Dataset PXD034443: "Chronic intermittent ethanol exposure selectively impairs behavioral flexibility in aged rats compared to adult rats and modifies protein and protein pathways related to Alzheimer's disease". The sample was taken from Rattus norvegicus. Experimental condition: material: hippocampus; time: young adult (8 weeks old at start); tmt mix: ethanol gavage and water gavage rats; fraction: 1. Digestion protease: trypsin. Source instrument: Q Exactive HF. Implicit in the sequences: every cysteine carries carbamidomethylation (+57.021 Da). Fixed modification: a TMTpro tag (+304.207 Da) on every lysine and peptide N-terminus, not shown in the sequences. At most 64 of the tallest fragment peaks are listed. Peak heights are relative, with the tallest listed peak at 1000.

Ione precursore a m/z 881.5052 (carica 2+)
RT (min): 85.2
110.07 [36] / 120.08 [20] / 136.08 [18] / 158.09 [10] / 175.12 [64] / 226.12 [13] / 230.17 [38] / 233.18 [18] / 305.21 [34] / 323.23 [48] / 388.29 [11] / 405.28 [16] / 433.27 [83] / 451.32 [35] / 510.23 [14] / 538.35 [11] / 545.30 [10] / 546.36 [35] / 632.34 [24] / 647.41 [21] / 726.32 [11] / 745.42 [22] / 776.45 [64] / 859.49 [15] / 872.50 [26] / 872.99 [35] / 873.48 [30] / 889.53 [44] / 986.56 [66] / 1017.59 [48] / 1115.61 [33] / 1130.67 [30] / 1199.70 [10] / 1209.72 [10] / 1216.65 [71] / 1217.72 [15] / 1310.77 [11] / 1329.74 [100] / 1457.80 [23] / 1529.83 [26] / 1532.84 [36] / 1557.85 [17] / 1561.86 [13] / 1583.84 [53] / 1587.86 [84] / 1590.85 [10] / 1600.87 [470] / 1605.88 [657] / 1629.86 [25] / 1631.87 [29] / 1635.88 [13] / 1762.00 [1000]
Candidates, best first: {"QLTELQLSLQER": 0.99}
Theoretical neutral mass: 1760.9957 Da | Precursor error: +0.1 ppm | Bonds covered: 9 of 11 | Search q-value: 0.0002 | Source protein: Citron rho-interacting kinase (Cit, E9PSL7) | Protein's organism: Rattus norvegicus
Fragment assignments:
1762.00,p
1329.74,y11
433.27,b1
1216.65,y10
986.56,y8
776.45,b4
175.12,y1
1017.59,b6
889.53,b5
546.36,b2
872.99,p-NH3²⁺
305.21,cleaved tag
1115.61,y9
873.48,y7
1130.67,b7
872.50,p-H2O²⁺
632.34,y5
745.42,y6
647.41,b3
405.28,a1
1217.72,b8
158.09,y1-NH3
1199.70,b8-H2O
545.30,y4